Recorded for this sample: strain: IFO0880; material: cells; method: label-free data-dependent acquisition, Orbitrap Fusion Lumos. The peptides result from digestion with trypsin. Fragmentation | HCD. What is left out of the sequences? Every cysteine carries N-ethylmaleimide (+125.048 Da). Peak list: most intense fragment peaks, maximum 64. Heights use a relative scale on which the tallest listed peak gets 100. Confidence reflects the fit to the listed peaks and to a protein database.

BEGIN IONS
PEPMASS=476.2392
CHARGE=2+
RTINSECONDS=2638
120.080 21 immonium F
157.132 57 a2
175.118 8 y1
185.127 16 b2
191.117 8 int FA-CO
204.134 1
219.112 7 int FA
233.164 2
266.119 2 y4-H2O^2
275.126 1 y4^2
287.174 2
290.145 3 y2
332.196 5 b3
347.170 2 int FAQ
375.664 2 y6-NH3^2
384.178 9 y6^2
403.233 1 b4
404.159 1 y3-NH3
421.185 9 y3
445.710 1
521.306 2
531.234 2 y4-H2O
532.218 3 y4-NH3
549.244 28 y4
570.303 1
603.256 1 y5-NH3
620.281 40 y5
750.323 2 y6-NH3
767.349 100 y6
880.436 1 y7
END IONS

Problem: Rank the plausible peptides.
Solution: AIFAQMDR (very high)

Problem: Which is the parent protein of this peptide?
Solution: RHTO0S27e00276g1_1 (RHTO0S_27e00276g, A0A061BHJ7, Rhodotorula toruloides), residues 1044 to 1051; it is shared, with other genes numbering 1.

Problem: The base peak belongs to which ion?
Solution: m/z 767.349 is due to y6, that is, the last 6 residues (FAQMDR), charge 1+.